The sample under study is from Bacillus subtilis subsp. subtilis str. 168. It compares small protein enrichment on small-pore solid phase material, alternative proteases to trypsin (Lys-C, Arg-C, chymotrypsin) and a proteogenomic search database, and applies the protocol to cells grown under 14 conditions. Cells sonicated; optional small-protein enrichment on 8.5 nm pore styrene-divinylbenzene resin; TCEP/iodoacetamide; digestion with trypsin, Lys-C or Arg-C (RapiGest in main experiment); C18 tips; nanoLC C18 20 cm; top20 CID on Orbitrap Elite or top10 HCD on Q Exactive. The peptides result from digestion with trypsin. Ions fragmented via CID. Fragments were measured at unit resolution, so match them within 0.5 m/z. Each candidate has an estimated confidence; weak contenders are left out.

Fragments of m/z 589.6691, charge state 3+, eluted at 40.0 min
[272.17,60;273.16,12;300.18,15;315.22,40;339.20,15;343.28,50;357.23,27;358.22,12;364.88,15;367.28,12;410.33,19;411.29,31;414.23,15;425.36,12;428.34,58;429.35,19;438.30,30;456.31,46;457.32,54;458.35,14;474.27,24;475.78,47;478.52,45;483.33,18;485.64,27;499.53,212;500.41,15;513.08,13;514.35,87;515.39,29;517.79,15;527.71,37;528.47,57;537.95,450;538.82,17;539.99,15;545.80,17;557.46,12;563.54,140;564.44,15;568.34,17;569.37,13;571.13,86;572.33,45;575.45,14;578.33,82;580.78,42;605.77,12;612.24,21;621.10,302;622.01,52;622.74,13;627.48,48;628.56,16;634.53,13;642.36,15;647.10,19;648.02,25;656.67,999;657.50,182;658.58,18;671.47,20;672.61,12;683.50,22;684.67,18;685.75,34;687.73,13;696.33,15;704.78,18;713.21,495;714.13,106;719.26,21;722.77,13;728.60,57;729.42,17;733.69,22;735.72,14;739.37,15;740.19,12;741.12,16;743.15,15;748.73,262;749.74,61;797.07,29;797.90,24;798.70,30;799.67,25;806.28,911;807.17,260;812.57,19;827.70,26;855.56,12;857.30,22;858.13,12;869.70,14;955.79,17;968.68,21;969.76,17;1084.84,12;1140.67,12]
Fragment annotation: 272.17 b3 | 315.22 a4 | 428.34 a5 | 456.31 b5 | 457.32 y4 | 458.35 y4 isotope | 478.52 y9^2 | 499.53 y15^3 | 514.35 y5 | 515.39 y5 isotope | 537.95 y16^3 | 563.54 y11^2 | 571.13 b12^2 | 621.10 y12^2 | 656.67 y13^2 | 713.21 y14^2 | 728.60 y7 | 729.42 y7 isotope | 748.73 y15^2 | 806.28 y16^2 | 827.70 y8
Candidate peptides:
1. GVDALADAVKVTLGPKGR (0.99)
Mods: none | Theoretical neutral mass: 1766.0050 Da | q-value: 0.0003 | Source protein: Chaperonin GroEL (groEL, P28598) | Measured neutral mass: 1765.985 Da